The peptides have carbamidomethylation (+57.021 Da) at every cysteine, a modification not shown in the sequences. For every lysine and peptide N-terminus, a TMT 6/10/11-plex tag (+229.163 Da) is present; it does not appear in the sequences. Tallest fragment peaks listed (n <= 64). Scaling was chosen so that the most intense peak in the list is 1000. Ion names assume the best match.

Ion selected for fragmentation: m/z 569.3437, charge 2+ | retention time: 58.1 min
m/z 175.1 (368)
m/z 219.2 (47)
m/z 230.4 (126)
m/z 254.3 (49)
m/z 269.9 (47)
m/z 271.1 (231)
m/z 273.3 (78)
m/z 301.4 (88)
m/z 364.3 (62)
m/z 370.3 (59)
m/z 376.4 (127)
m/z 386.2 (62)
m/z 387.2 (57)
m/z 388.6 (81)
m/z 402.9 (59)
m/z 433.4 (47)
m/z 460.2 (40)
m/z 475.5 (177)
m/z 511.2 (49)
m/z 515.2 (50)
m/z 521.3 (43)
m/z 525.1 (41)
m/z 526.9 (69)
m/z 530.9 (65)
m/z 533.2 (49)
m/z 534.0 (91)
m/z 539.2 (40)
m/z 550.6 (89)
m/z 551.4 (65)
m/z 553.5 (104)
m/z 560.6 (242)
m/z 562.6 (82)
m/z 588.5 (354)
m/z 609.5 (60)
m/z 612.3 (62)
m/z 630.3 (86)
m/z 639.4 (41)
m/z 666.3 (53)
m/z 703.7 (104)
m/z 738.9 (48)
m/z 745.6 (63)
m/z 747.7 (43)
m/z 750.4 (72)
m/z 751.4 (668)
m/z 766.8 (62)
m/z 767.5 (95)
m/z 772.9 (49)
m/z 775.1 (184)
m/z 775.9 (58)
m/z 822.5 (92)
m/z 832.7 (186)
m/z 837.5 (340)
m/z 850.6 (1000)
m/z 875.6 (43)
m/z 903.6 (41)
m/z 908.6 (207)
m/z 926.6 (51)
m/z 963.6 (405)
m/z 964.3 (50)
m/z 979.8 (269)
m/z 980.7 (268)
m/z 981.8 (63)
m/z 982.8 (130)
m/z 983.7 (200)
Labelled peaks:
  175.1 y1
  550.6 y4
  750.4 y6
  837.5 y7
  301.4 b1
  475.5 b3
  588.5 b4
  751.4 b5
  850.6 b6
  963.6 b7
  271.1 y2-17
  273.3 a1
  560.6 precursor-18(2+)
ID: ASSIYVIR, 0.99
Modified residues: only the fixed ones | Formula: C49[13C]4H89N12[15N]O14 | Precursor error: -2.5 ppm | Share of listed intensity explained: 49% | Cleavages seen: 7 of 7 | Protein match: Obscurin (Obscn, A2AAJ9) | Location: 651-658 | Precursor neutral mass: 1136.673 Da | Order not fixed by the main ion series: none

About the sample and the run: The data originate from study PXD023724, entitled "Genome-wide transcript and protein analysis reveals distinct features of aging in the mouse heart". Sample species: Mus musculus. enzyme=trypsin. Spectra from Orbitrap Fusion, fragmentation method CID. Low-resolution MS/MS; allow 0.5 m/z on fragment masses.